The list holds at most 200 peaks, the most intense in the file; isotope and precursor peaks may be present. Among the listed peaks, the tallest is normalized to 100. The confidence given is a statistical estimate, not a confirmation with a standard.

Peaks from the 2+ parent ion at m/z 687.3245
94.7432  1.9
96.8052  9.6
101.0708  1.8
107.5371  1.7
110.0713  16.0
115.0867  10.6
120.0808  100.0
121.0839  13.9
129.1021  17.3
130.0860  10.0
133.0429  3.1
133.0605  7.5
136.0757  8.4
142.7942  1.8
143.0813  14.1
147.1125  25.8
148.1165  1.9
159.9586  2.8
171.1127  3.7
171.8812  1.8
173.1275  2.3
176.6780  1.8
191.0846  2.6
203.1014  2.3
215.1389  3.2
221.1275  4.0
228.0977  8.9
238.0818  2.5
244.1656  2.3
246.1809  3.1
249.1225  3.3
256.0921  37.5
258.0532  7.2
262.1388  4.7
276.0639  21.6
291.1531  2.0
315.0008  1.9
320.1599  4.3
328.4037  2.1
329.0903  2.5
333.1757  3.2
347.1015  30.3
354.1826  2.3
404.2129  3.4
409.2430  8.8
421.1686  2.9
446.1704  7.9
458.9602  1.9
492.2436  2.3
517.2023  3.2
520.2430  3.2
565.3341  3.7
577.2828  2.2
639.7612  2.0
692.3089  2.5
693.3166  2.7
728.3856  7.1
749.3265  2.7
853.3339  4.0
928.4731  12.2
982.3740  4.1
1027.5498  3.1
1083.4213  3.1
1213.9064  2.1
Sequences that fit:
1. [Formyl]-SC[Carbamidomethyl]AVAEYGVYVK (moderate, 80%)
2. S[Formyl]C[Carbamidomethyl]AVAEYGVYVK (very weak, 5%)
Observed mass: 1372.634 Da
Labelled peaks (best match): 347.1015 = b3, 147.1125 = y1, 276.0639 = b2, 129.1021 = y1-H2O, 928.4731 = y8, 130.0860 = y1-NH3, 409.2430 = y3, 136.0757 = immonium Y, 446.1704 = b4, 258.0532 = b2-H2O, 320.1599 = int YGV, 565.3341 = y5, 517.2023 = b5, 133.0429 = immonium C(cam), 1027.5498 = y9, 246.1809 = y2, 421.1686 = int AEYG, 329.0903 = b3-H2O, 148.1165 = y1 13C

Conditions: This sample is of Homo sapiens origin. Sample conditions: material: cerebrospinal fluid. The proteins were cleaved with trypsin. The mass spectrometer used for acquisition was Q Exactive. Note that fragments of known charge are reported as if singly charged.